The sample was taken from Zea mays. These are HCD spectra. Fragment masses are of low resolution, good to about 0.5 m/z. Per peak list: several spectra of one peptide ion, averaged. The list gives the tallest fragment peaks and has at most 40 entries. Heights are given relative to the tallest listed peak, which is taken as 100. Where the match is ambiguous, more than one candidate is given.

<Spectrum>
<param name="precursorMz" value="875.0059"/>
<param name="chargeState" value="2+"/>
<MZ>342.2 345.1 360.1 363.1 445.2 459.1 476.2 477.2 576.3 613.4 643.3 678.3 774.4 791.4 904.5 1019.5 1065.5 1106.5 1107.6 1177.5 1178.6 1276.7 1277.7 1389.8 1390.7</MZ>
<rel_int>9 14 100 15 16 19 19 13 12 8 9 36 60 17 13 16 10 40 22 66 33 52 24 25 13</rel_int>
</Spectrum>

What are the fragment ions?
363.1	y3 +ESK
476.2	y4 +L
678.3	y6 +TT
791.4	y7 +I
904.5	y8 +L
1019.5	y9 +D
1106.5	y10 +S
1177.5	y11 +A
1276.7	y12 +V
1389.8	y13 +I
360.1	b3 +LFV
643.3	b6 +IVA
345.1	y3-H2O
459.1	y4-NH3
774.4	y7-NH3
342.2	b3-H2O
445.2	a4
1107.6	y10 13C
1178.6	y11 13C
1277.7	y12 13C
1390.7	y13 13C

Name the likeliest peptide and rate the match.
* LFVIVASDLITTLESK, almost certain, 99%

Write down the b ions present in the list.
b3 and b6.